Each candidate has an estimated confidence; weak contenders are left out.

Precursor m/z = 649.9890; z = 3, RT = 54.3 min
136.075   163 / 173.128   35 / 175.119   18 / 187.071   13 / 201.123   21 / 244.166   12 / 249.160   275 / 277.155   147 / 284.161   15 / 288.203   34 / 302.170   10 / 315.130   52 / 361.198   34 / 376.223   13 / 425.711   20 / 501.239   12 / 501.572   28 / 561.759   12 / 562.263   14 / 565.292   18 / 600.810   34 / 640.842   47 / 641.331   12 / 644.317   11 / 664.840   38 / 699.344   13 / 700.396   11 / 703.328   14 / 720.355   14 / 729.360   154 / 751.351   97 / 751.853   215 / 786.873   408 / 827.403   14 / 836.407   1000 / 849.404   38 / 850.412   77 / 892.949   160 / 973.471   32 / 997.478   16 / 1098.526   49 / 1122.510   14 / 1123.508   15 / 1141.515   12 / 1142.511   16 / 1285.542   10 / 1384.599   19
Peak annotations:
175.119	y1 +R
288.203	y2 +I
973.471	y8
565.292	y9++ +R
600.810	y10++ +A
664.840	y11++ +Q
729.360	y12++ +E
786.873	y13++ +D
836.407	y14++ +V
892.949	y15++ +L
277.155	b2 +YL
376.223	b3 +V
720.355	y12-H2O++
827.403	y14-H2O++
249.160	a2
644.317	precursor-NH3+++
187.071	internal-GE
136.075	immonium Y
Sequences that fit:
- YLVDEQARPSWGEEIR [99%]
Mods: none | Elemental formula: C86H130N24O28 | Share of listed intensity explained: 73% | Bond coverage: 10 of 15 | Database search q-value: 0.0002 | Precursor neutral mass: 1946.945 Da | Order not shown by the fragments: P9-E14

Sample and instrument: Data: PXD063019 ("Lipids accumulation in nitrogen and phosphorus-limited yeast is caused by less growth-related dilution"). Species listed for the study: Yarrowia lipolytica and Rhodotorula toruloides. Conditions of this sample: strain: IFO0880; material: cells; method: label-free data-dependent acquisition, Orbitrap Fusion Lumos. Enzyme: trypsin. The experiment used HCD for fragmentation.